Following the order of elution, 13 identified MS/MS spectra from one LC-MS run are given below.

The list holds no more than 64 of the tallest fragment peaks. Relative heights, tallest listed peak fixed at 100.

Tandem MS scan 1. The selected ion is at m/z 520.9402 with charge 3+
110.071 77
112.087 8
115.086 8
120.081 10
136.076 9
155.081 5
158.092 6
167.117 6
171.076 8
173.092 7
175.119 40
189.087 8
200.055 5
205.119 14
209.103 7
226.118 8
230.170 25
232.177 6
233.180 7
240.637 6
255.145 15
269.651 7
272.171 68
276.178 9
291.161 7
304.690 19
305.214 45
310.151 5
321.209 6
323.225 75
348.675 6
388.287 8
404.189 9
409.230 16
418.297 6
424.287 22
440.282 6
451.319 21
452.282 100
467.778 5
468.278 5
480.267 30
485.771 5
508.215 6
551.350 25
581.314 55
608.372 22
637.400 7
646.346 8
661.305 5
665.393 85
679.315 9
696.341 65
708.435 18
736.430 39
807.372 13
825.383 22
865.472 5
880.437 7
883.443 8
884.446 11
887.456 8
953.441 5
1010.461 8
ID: (+304.21)-FVGGAEN(+0.98)TAHPR [0.99]
Elemental formula: C62[13C]7H106N18[15N]2O21; Matched intensity: 74%; Neutral mass: 1559.799 Da
What each peak is:
  110.071 imm. H
  112.087 imm. R-17
  120.081 imm. F
  155.081 internal TA-18
  158.092 y1-17
  173.092 internal TA
  175.119 y1
  205.119 y3(2+)
  209.103 internal AH
  240.637 y4(2+)
  255.145 y2-17
  272.171 y2
  291.161 y5(2+)
  305.214 tag ion
  310.151 internal TAH
  348.675 y6(2+)
  404.189 y7-18(2+)
  409.230 y3
  424.287 a1
  452.282 b1
  480.267 y4
  551.350 b2
  581.314 y5
  608.372 b3
  637.400 a4
  665.393 b4
  679.315 y6-17
  696.341 y6
  708.435 a5
  736.430 b5
  807.372 y7-18
  825.383 y7
  865.472 b6
  953.441 y9
  1010.461 y10

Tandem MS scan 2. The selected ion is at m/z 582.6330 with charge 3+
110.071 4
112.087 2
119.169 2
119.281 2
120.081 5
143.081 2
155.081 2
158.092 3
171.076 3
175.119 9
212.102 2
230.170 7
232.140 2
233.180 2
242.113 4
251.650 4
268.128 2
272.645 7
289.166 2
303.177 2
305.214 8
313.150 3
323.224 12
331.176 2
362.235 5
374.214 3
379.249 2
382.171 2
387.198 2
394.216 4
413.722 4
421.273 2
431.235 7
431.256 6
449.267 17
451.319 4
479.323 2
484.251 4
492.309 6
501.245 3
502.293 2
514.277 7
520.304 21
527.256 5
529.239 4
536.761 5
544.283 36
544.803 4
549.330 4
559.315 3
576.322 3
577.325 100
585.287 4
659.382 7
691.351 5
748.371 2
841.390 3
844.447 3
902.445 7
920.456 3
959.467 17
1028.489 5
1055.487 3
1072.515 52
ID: (+304.21)-GSAGPC(+57.02)C(+57.02)TPTK(+304.21) at M+2 [0.85] / anything else [0.15]
Elemental formula: C60[13C]14H124N16[15N]4O23S2; Matched intensity: 39%; Neutral mass: 1744.877 Da (M+2 peak)
What each peak is:
  305.214 tag ion
  313.150 internal SAGP
  362.235 b1
  421.273 a2
  431.256 b2-18
  449.267 b2
  451.319 y1
  492.309 a3
  502.293 b3-18
  520.304 b3
  527.256 y6-17(2+)
  549.330 a4
  559.315 b4-18
  577.325 b4

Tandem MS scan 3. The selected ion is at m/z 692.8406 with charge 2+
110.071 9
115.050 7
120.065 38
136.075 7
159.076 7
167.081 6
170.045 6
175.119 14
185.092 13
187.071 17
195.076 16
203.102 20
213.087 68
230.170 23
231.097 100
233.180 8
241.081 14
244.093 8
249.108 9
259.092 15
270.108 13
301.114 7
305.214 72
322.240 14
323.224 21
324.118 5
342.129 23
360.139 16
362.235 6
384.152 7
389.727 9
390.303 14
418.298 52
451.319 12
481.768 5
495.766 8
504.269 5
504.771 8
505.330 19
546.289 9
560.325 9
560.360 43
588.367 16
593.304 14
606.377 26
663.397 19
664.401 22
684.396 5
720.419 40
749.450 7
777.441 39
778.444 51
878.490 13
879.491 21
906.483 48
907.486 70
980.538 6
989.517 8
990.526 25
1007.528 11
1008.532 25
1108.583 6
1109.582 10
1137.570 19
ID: (+304.21)-ISTGGGETEET [0.99]
Elemental formula: C50[13C]7H94N12[15N]2O25; Matched intensity: 44%; Neutral mass: 1383.667 Da; Termini: one end was not made by the enzyme
What each peak is:
  120.065 y1
  231.097 y2-18
  244.093 internal GGE
  249.108 y2
  301.114 internal GGGE
  305.214 tag ion
  360.139 y3-18
  390.303 a1
  418.298 b1
  505.330 b2
  588.367 b3-18
  606.377 b3
  663.397 b4
  720.419 b5
  749.450 a6
  777.441 b6
  878.490 a7
  906.483 b7
  989.517 b8-18
  1007.528 b8

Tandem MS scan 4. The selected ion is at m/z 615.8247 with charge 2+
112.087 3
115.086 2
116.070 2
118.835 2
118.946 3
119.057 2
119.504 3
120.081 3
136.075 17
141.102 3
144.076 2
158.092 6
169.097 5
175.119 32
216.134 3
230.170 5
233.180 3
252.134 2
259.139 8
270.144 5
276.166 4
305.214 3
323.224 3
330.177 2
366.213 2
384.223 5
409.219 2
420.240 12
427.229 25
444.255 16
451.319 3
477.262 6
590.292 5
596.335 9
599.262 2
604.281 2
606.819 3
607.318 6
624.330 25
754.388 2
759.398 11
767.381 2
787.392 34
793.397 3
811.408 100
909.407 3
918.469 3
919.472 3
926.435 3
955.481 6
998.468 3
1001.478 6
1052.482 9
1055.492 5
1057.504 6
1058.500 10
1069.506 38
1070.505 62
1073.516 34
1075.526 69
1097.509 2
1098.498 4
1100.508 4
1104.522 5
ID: (+304.21)-N(+0.98)GFYPATR [0.99]
Elemental formula: C50[13C]7H84N12[15N]2O16; Matched intensity: 53%; Neutral mass: 1229.635 Da
What each peak is:
  112.087 imm. R-17
  120.081 imm. F
  136.075 imm. Y
  141.102 internal PA-28
  158.092 y1-17
  169.097 internal PA
  175.119 y1
  252.134 internal PAT-18
  259.139 y2-17
  270.144 internal PAT
  276.166 y2
  305.214 tag ion
  330.177 y3-17
  420.240 b1
  427.229 y4-17
  444.255 y4
  477.262 b2
  590.292 y5-17
  596.335 a3
  606.819 precursor-18(2+)
  607.318 y5
  624.330 b3
  754.388 y6
  759.398 a4
  787.392 b4
  793.397 y7-18
  811.408 y7
  955.481 b6

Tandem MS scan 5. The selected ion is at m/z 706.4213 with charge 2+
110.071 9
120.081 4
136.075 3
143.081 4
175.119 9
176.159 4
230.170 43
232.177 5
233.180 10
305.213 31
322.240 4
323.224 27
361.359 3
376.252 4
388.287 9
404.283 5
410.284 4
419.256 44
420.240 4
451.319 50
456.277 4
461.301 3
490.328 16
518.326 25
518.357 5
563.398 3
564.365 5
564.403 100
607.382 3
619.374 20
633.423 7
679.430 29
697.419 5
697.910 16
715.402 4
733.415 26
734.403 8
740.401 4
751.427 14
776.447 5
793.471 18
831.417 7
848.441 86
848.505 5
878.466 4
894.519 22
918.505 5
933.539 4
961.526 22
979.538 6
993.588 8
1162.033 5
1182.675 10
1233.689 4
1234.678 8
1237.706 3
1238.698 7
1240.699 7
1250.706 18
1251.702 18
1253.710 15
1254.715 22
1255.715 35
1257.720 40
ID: (+304.21)-NVTNN(+0.98)LK(+304.21) [0.99]
Elemental formula: C49[13C]14H108N12[15N]4O19; Matched intensity: 56%; Neutral mass: 1410.828 Da
What each peak is:
  305.213 tag ion
  419.256 b1
  451.319 y1
  490.328 a2
  518.326 b2
  564.403 y2
  619.374 b3
  679.430 y3
  697.419 precursor-18(2+)
  697.910 precursor-17(2+)
  715.402 b4-18
  733.415 b4
  776.447 y4-17
  793.471 y4
  831.417 b5-17
  848.441 b5
  894.519 y5
  961.526 b6
  993.588 y6

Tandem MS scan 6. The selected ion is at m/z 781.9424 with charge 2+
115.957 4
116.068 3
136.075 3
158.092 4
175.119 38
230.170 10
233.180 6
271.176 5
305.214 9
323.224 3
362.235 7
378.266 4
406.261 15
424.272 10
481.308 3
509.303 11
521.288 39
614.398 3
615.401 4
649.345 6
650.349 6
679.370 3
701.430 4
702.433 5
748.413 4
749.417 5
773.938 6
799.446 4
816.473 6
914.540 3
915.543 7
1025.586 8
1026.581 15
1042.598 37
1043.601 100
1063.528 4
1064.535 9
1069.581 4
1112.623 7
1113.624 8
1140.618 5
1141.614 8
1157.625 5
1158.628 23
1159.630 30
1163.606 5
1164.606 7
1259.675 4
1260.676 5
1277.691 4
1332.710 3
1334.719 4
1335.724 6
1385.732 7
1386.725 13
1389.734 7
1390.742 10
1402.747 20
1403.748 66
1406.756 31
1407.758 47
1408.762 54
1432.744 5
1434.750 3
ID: (+304.21)-TN(+0.98)QVNSGGVLLR [0.99]
Elemental formula: C60[13C]7H116N18[15N]2O22; Matched intensity: 22%; Neutral mass: 1561.870 Da
What each peak is:
  158.092 y1-17
  175.119 y1
  271.176 y2-17
  305.214 tag ion
  378.266 a1
  406.261 b1
  521.288 b2
  614.398 y6
  649.345 b3
  701.430 y7
  748.413 b4
  914.540 y9
  1042.598 y10
  1063.528 b8
  1157.625 y11

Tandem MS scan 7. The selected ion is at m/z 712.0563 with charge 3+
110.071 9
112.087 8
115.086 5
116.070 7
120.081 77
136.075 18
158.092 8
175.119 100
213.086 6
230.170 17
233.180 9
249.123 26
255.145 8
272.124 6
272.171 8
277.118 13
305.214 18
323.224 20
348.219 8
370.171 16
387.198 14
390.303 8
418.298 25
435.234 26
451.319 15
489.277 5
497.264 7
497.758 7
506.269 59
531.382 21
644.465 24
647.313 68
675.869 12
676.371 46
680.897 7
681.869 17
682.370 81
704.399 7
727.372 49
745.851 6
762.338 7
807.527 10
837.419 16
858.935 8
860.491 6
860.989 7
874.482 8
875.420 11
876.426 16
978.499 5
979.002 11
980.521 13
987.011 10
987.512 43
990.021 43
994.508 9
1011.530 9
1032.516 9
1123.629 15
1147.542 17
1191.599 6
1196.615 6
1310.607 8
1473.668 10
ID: (+304.21)-LLIYSNN(+0.98)QRPSGVPDR [0.99]
Elemental formula: C87[13C]7H153N25[15N]2O29; Matched intensity: 40%; Neutral mass: 2133.147 Da
What each peak is:
  112.087 imm. R-17
  136.075 imm. Y
  158.092 y1-17
  175.119 y1
  305.214 tag ion
  370.171 y3-17
  387.198 y3
  390.303 a1
  418.298 b1
  497.264 y9-18(2+)
  497.758 y9-17(2+)
  506.269 y9(2+)
  531.382 b2
  644.465 b3
  704.399 b9(2+)
  727.372 y7
  745.851 y13(2+)
  807.527 b4
  858.935 y15(2+)
  874.482 b13(2+)
  980.521 b15(2+)
  994.508 y9-17
  1011.530 y9
  1123.629 b7
  1310.607 y12-17
  1473.668 y13-17

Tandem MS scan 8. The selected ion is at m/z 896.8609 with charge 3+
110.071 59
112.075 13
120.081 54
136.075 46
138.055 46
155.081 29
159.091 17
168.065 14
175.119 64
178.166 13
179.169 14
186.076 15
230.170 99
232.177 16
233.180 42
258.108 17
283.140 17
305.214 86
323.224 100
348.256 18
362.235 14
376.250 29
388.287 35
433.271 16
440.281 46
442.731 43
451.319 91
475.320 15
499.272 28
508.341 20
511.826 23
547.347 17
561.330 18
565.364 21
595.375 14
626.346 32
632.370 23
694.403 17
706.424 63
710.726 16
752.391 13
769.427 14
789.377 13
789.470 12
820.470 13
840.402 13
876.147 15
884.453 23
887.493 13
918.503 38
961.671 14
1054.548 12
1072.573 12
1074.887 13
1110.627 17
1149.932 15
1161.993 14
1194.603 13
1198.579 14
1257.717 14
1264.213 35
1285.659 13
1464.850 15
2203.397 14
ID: (+304.21)-QQAHDLLINK(+304.21)PDGTFLLR at M+1 [0.90]
Elemental formula: C109[13C]14H201N29[15N]4O33; Matched intensity: 33%; Neutral mass: 2687.561 Da (M+1 peak)
What each peak is:
  110.071 imm. H
  120.081 imm. F
  175.119 y1
  305.214 tag ion
  433.271 b1
  442.731 b5(2+)
  499.272 b6(2+)
  561.330 b2
  632.370 b3
  706.424 y6
  769.427 b4
  789.470 y11(2+)
  884.453 b5
  918.503 y8
  1110.627 b7
  1464.850 y10

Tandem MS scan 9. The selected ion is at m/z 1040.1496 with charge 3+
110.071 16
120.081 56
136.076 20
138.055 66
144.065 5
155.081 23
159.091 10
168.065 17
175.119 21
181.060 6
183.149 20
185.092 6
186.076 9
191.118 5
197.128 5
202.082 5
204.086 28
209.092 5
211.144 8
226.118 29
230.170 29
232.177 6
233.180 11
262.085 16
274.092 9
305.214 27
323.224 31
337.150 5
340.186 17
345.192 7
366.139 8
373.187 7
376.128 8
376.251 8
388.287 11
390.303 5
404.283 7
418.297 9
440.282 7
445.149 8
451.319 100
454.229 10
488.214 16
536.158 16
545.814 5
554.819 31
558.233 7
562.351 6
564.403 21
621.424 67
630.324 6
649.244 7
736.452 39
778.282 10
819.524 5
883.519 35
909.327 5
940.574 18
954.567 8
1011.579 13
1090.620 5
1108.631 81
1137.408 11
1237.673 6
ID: NM(+15.99)NC(+57.02)IEMGGNPLENSGFEPGAFDGLK(+304.21) [0.90]
Elemental formula: C126[13C]7H205N33[15N]2O45S3; Matched intensity: 62%; Neutral mass: 3117.427 Da
What each peak is:
  120.081 imm. F
  155.081 internal PG
  183.149 internal PL-28
  202.082 internal NS
  211.144 internal PL
  226.118 internal PGA
  262.085 b2
  305.214 tag ion
  340.186 internal PLE
  373.187 internal PGAF
  376.128 b3
  451.319 y1
  454.229 internal NPLE
  488.214 internal PGAFD
  536.158 b4
  545.814 y8-18(2+)
  554.819 y8(2+)
  564.403 y2
  621.424 y3
  649.244 b5
  736.452 y4
  778.282 b6
  883.519 y5
  909.327 b7
  1011.579 y7
  1090.620 y8-18
  1108.631 y8
  1137.408 b10
  1237.673 y9

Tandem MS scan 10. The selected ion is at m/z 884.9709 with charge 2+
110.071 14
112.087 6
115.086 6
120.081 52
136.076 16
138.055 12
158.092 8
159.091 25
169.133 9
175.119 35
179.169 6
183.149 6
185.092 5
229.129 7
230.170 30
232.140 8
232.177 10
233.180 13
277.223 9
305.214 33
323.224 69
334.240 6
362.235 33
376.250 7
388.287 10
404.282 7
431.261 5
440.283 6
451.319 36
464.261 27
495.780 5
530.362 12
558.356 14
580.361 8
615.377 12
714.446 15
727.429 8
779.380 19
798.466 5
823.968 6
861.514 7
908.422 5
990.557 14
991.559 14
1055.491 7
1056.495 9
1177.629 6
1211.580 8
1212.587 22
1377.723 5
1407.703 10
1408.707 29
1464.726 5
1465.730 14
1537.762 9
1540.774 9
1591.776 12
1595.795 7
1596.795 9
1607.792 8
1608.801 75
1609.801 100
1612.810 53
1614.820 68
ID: (+304.21)-GPVGVFEWEAFAR [0.99]
Elemental formula: C78[13C]7H122N18[15N]2O21; Matched intensity: 34%; Neutral mass: 1767.927 Da; Termini: one end was not made by the enzyme
What each peak is:
  112.087 imm. R-17
  120.081 imm. F
  158.092 y1-17
  159.091 imm. W
  175.119 y1
  229.129 y2-17
  305.214 tag ion
  334.240 a1
  362.235 b1
  464.261 y4
  530.362 a3
  558.356 b3
  615.377 b4
  714.446 b5
  779.380 y6
  861.514 b6
  908.422 y7
  990.557 b7
  991.559 b7+i
  1055.491 y8
  1056.495 y8+i
  1211.580 y10
  1407.703 y12

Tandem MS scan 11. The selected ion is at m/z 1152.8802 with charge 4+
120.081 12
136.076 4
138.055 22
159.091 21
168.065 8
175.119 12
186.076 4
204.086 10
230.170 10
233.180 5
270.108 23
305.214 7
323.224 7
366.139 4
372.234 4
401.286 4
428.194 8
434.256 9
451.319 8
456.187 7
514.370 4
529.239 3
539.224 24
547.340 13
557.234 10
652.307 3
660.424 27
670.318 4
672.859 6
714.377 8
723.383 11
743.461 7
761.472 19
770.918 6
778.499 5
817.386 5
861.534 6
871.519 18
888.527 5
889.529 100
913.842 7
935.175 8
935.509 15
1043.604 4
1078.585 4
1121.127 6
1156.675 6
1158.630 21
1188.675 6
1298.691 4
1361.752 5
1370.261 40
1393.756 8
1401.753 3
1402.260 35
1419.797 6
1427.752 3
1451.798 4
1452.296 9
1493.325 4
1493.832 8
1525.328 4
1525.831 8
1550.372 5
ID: (+304.21)-ELLTQPGDWTLFVPTNDAFK(+304.21)GM(+15.99)TSEEK(+304.21)EILIR at M+1 [0.85] / anything else [0.15]
Elemental formula: C190[13C]21H335N43[15N]6O62S; Matched intensity: 71%; Neutral mass: 4607.492 Da (M+1 peak)
What each peak is:
  120.081 imm. F
  159.091 imm. W
  175.119 y1
  270.108 internal PGD
  305.214 tag ion
  401.286 y3
  434.256 b1
  456.187 internal PGDW
  514.370 y4
  547.340 b2
  557.234 internal PGDWT
  660.424 b3
  670.318 internal PGDWTL
  743.461 b4-18
  761.472 b4
  861.534 a5
  871.519 b5-18
  889.529 b5
  935.175 y19(3+)
  935.509 y19(3+)+i
  1043.604 b7
  1156.675 y15-64(2+)
  1158.630 b8
  1188.675 y15(2+)
  1370.261 y19-64(2+)
  1393.756 y19-17(2+)
  1402.260 y19(2+)
  1419.797 y20-64(2+)
  1427.752 b10-18
  1451.798 y20(2+)
  1452.296 y20(2+)+i
  1493.325 y21-64(2+)
  1493.832 y21-64(2+)+i
  1525.328 y21(2+)
  1525.831 y21(2+)+i

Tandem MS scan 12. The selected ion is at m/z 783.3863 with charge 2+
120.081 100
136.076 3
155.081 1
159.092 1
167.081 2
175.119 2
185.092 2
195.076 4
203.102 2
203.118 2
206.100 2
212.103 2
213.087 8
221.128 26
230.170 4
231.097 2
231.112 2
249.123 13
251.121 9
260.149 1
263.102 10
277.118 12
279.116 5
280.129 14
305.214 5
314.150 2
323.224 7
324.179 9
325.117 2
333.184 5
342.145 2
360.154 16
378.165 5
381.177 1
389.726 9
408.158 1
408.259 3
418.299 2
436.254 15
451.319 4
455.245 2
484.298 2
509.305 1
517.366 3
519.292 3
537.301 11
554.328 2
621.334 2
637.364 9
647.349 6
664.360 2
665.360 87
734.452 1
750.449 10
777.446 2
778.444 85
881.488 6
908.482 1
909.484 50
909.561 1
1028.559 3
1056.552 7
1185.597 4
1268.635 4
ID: (+304.21)-MTQIMFETFN [0.99]
Elemental formula: C64[13C]7H109N13[15N]2O20S2; Matched intensity: 86%; Neutral mass: 1564.758 Da; Termini: one end was not made by the enzyme
What each peak is:
  120.081 imm. F
  203.102 internal ET-28
  213.087 internal ET-18
  221.128 internal TF-28
  231.097 internal ET
  231.112 internal TF-18
  249.123 internal TF
  251.121 internal MF-28
  263.102 y2-17
  277.118 internal FE
  279.116 internal MF
  280.129 y2
  305.214 tag ion
  360.154 internal FET-18
  378.165 internal FET
  381.177 y3
  408.158 internal MFE
  408.259 a1
  436.254 b1
  509.305 a2
  519.292 b2-18
  537.301 b2
  637.364 a3
  647.349 b3-18
  665.360 b3
  750.449 a4
  778.444 b4
  881.488 a5
  909.484 b5
  1028.559 a6
  1056.552 b6
  1185.597 b7
  1268.635 b8-18

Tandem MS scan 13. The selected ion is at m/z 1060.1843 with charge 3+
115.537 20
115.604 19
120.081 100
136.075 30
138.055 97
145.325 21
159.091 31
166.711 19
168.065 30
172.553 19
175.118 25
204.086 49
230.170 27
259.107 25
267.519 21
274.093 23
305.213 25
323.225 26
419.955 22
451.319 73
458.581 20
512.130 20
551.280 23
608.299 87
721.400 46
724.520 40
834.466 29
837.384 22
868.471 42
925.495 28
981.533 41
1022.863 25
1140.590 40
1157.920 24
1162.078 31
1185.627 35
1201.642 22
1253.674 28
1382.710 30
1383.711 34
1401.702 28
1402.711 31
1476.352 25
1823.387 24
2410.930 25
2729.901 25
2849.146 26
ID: (+304.21)-TDLSFGSQIEFSC(+57.02)SEGFFLIGSTTSR at M+1 [0.99]
Elemental formula: C134[13C]7H214N32[15N]2O47S; Matched intensity: 43%; Neutral mass: 3177.531 Da (M+1 peak)
What each peak is:
  120.081 imm. F
  175.118 y1
  305.213 tag ion
  551.280 y5
  608.299 y6
  721.400 b4
  834.466 y8
  868.471 b5
  925.495 b6
  981.533 y9
  1140.590 b8
  1185.627 y11
  1253.674 b9
  1382.710 b10
  1383.711 b10+i
  1401.702 y13
  1402.711 y13+i

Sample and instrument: The biological source of the sample is Homo sapiens. The proteins were cleaved with trypsin. Fragmentation by HCD; spectra measured on Orbitrap Exploris 480.